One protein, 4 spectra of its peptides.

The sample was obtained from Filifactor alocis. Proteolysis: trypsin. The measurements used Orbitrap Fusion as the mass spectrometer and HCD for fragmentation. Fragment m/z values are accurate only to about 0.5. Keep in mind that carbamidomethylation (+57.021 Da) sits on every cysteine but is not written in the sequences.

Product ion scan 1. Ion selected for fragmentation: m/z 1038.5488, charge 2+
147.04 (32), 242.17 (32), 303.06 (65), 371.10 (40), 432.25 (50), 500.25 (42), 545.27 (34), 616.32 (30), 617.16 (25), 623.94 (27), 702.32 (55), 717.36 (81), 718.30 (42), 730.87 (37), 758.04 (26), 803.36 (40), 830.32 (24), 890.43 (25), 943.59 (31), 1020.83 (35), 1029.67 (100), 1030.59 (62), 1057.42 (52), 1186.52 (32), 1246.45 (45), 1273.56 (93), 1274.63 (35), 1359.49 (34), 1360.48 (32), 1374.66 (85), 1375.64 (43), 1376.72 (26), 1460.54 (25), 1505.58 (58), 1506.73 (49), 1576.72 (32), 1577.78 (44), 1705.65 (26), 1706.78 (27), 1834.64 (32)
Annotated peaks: 147.04 is y1 | 303.06 is y3 | 432.25 is y4 | 545.27 is y5 | 616.32 is y6 | 717.36 is y7 | 830.32 is y8 | 943.59 is y9 | 1057.42 is y10 | 1186.52 is y11 | 1273.56 is y12 | 1374.66 is y13 | 1505.58 is y14 | 1576.72 is y15 | 1705.65 is y16 | 1834.64 is y17 | 242.17 is b2 | 371.10 is b3 | 500.25 is b4 | 702.32 is b6 | 803.36 is b7 | 890.43 is b8 | 1246.45 is b11 | 623.94 is b11^2 | 1359.49 is b12 | 1460.54 is b13 | 730.87 is b13^2 | 1029.67 is prec-H2O^2 | 718.30 is y7 isotope | 1274.63 is y12 isotope | 1360.48 is b12 isotope | 1375.64 is y13 isotope | 1506.73 is y14 isotope | 1706.78 is y16 isotope
Peptide call: KIEEAMTSENLITALEGVK - very high, 99%

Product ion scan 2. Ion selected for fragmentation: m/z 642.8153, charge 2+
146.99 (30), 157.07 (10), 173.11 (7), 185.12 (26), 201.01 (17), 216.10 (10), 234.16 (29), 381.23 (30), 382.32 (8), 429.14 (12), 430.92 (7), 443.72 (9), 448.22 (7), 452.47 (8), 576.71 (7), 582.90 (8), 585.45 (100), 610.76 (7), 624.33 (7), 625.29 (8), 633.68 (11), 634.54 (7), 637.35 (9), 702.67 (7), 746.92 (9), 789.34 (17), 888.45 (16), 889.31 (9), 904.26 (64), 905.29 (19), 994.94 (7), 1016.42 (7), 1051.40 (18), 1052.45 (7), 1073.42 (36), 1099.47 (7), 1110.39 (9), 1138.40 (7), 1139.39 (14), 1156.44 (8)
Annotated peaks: 146.99 is y1 | 234.16 is y2 | 381.23 is y3 | 624.33 is y5 | 585.45 is y9^2 | 789.34 is b6 | 904.26 is b7 | 1051.40 is b8 | 1138.40 is b9 | 216.10 is y2-H2O | 201.01 is a2 | 1110.39 is a9 | 633.68 is prec-H2O^2 | 382.32 is y3 isotope | 905.29 is b7 isotope | 1052.45 is b8 isotope
Peptide call: DIRFEQDFSK - very high, 99%

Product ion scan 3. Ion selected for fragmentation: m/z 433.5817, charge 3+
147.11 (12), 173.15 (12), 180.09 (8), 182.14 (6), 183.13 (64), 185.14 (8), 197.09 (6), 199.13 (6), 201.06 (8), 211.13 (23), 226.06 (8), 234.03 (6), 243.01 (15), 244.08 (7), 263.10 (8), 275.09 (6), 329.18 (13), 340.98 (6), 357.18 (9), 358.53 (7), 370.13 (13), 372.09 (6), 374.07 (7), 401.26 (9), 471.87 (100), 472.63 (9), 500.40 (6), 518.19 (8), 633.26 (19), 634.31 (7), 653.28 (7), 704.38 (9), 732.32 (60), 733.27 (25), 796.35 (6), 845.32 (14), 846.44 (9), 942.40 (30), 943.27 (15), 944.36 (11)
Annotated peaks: 147.11 is y1 | 518.19 is y4 | 633.26 is y5 | 732.32 is y6 | 845.32 is y7 | 942.40 is y8 | 471.87 is y8^2 | 201.06 is b2 | 357.18 is b4 | 372.09 is y3-NH3 | 183.13 is b2-H2O | 173.15 is a2 | 329.18 is a4 | 634.31 is y5 isotope | 733.27 is y6 isotope | 846.44 is y7 isotope | 943.27 is y8 isotope
Peptide call: ISGVPIVDENKK - very high, 99%

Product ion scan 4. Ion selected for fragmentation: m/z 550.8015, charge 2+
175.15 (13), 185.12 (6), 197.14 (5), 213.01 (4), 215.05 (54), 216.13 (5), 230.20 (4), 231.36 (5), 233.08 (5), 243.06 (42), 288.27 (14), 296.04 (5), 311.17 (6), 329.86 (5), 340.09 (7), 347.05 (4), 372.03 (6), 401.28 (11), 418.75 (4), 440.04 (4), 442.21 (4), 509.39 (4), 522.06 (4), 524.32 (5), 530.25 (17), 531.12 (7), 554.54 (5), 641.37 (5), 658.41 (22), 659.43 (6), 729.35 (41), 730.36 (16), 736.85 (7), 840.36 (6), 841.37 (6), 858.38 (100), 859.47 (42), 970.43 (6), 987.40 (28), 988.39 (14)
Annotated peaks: 175.15 is y1 | 288.27 is y2 | 401.28 is y3 | 530.25 is y4 | 658.41 is y5 | 329.86 is y5^2 | 729.35 is y6 | 858.38 is y7 | 987.40 is y8 | 243.06 is b2 | 372.03 is b3 | 641.37 is y5-NH3 | 840.36 is y7-H2O | 841.37 is y7-NH3 | 970.43 is y8-NH3 | 215.05 is a2 | 531.12 is y4 isotope | 659.43 is y5 isotope | 730.36 is y6 isotope | 859.47 is y7 isotope | 988.39 is y8 isotope
Peptide call: LEEAQEILR - very high, 99%

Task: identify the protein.
Inosine-5'-monophosphate dehydrogenase (guaB, D6GQT6).

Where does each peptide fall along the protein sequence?
ISGVPIVDENKK (118-129), DIRFEQDFSK (138-147), KIEEAMTSENLITALEGVK (148-166), LEEAQEILR (167-175).

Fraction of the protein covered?
10% coverage, from 50 of 487 residues.